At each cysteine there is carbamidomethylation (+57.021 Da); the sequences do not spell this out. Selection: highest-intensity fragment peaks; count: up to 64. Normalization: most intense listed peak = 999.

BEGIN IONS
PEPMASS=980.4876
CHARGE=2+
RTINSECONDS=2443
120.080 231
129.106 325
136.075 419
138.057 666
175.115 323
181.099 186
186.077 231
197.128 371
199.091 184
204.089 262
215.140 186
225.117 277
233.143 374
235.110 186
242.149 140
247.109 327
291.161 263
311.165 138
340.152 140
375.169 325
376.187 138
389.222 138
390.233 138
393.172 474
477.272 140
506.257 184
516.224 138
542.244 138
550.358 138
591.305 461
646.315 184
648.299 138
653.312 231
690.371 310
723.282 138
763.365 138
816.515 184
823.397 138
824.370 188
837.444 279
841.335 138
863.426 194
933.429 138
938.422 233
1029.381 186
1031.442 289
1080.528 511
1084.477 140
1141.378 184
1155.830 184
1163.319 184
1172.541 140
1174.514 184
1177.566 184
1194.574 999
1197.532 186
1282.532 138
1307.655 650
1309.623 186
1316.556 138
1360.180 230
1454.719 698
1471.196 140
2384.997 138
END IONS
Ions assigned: y3+ +SGK at 291.161; y4+ +V at 390.233; y5+ +S at 477.272; y6+ +N at 591.305; y7+ +V at 690.371; y8+ +F at 837.444; y10+ +NE at 1080.528; y11+ +N at 1194.574; y12+ +I at 1307.655; y13+ +F at 1454.719; b3+ +YTQ at 393.172; b4+ +L at 506.257; b2-H2O+ at 247.109; b3-H2O+ at 375.169; b7-NH3+ at 863.426; int. QL at 242.149; int. EFV at 376.187; imm(F) at 120.080; imm(Y) at 136.075
Top hit: YTQLFINNEFVNSVSGK
Estimated probability: 0.90
Other contenders: none
Mods: none
Elemental formula: C89H134N22O28
Calculated monoisotopic mass: 1958.9738 Da
Precursor mass error: -6.7 ppm
Explained intensity: 43%
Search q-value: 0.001
Taxon: Ornithodoros moubata

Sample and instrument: The biological material was derived from Ornithodoros moubata. Saliva pooled per sample, in-solution trypsin digestion after DTT reduction and iodoacetamide alkylation; nanoLC C18 gradient 7-40% ACN over 45 min; TripleTOF 6600+ in DDA positive mode. Experimental condition: material: saliva; time: adult. Digestion enzyme: trypsin. The spectra were recorded on TripleTOF 6600.